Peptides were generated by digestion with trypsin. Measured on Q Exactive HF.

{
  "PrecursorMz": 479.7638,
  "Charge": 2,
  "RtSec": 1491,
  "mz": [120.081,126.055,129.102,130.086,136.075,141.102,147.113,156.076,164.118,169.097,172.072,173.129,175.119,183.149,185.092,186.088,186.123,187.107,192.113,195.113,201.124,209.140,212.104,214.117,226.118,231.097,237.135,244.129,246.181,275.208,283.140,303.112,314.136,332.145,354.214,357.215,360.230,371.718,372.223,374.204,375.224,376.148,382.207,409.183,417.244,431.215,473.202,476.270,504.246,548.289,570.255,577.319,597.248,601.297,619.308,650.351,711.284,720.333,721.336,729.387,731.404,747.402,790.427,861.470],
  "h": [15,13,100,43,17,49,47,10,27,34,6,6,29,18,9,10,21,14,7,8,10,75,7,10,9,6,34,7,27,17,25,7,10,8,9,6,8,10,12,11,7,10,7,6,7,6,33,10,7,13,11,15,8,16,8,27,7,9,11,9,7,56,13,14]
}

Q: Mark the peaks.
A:
y1-H2O 129.102
y1-NH3 130.086
a2 141.102
y1 147.113
b2 169.097
y2 246.181
b3 283.140
TTE-H2O internal 314.136
TTE internal 332.145
a4 354.214
y3-H2O 357.215
y3 375.224
b4 382.207
VTTE internal 431.215
y4 476.270
y5 577.319
y7 790.427
y8 861.470

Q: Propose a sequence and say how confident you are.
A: PANVTTEVK
Conf.: secure
Lower-ranked matches: none

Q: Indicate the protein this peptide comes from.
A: Elongation factor 1-alpha (An18g04840, A0A3F3RY70, Aspergillus niger), residues 281 to 289 (shared; other genes: 9).